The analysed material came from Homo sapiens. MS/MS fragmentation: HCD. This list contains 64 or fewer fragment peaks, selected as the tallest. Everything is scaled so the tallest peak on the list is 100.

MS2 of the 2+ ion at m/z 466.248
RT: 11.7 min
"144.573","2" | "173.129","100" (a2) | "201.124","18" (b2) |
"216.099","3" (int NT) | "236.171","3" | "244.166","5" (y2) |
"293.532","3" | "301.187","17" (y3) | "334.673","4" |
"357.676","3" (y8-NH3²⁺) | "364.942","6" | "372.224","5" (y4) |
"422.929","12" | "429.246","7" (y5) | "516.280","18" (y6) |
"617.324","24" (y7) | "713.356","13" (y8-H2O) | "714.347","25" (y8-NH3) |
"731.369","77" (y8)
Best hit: SLNTSGAGPK
Confidence: confident
Calculated monoisotopic mass: 930.4771 Da
Intensity explained: 92%
Backbone bonds with an ion: 7 of 9
Source protein: BRISC and BRCA1-A complex member 1 (BABAM1, Q9NWV8)
Residues: 62-71
Taxon: Homo sapiens
Observed mass: 930.481 Da